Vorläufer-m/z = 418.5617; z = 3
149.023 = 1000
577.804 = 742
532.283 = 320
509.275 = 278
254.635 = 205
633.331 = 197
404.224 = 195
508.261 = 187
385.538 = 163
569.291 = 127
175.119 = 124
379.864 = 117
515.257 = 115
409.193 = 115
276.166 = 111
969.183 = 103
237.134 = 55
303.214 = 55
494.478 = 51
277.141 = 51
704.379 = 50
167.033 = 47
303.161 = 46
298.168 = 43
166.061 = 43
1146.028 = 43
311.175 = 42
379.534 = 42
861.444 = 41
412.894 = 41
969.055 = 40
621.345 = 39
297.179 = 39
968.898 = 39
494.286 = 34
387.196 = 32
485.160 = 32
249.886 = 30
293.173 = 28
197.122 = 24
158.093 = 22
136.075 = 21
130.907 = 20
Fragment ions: y1 (175.12) | y2 (276.17) | y3 (404.22) | y4 (532.28) | y5 (633.33) | y7 (861.44) | y8^2 (509.28) | y9^2 (577.80) | y9^3 (385.54) | b2 (237.13) | b3^2 (197.12) | b4 (508.26) | b4^2 (254.64) | b5 (621.35) | b5^2 (311.18) | y1-NH3 (158.09) | y3-NH3 (387.20) | y4-NH3 (515.26) | y9-NH3^2 (569.29) | b6-H2O (704.38) | internal HRD (409.19)
Call: VHRDITQQTR
Match confidence: firm
Chemical formula: C51H88N20O17; Theoretical neutral mass: 1252.6636 Da; Precursor mass error: -0.3 ppm; Taxon: Spironucleus salmonicida; Neutral mass: 1252.663 Da

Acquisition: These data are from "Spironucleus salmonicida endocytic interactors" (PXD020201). Derived from Spironucleus salmonicida. Recorded for this sample: extract: native anti-HA co-immunoprecipitation eluate. Proteolysis was carried out with trypsin. Data acquired on Orbitrap Fusion Lumos.